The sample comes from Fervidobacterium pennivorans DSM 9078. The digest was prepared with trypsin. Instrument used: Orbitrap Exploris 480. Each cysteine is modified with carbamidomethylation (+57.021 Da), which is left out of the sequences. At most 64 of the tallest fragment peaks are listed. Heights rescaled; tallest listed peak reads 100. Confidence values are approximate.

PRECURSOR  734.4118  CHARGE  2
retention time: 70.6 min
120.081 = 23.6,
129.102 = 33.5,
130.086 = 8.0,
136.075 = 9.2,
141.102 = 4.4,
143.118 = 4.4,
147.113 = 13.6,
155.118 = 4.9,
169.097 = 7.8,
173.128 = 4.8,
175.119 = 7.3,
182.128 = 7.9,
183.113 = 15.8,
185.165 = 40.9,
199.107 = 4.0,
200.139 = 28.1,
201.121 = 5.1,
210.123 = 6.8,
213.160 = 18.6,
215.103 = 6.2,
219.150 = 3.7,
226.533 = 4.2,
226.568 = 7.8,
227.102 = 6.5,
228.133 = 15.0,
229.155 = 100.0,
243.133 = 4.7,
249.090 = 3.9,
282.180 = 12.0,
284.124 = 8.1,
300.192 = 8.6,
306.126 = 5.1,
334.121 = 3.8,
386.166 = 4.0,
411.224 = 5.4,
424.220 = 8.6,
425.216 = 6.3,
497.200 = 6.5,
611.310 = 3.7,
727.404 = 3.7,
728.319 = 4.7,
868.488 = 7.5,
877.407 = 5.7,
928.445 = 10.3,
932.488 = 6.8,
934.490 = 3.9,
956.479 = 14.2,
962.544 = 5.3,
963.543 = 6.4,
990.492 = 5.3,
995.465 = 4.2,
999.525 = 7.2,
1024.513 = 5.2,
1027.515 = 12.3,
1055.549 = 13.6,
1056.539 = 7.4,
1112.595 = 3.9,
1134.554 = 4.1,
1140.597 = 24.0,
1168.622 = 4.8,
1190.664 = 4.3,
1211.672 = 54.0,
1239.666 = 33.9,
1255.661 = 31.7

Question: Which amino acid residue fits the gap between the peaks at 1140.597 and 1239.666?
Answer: The spacing of 99.069 matches valine (V), whose residue mass is 99.068.

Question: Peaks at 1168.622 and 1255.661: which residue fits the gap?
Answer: Measured gap 87.039 versus residue mass 87.032: a match to serine (S).

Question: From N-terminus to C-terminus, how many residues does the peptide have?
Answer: Residue count: 13.

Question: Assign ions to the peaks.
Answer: {"y2": 229.16, "y6": 727.40, "y8": 956.48, "y9": 1055.55, "y10": 1168.62, "y11": 1255.66, "b2": 213.16, "b3": 300.19, "b10": 1140.60, "b11": 1239.67, "b3-H2O": 282.18, "a2": 185.17, "a11": 1211.67, "int. IS-CO": 173.13, "int. IS-H2O": 183.11, "int. IS": 201.12}

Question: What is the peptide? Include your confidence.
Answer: VISLVNDRENVPL
Match confidence: secure, 99%

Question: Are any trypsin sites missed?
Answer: Missed cleavages: 1; C-terminal to R8.

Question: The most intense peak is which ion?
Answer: m/z 229.155, ion y2, the last 2 residues (PL), charge 1+.

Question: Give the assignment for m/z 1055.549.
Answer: The m/z 1055.549 peak is y9, meaning the last 9 residues (VNDRENVPL), charge 1+.

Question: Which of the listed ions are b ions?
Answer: b2, b3, b10 and b11.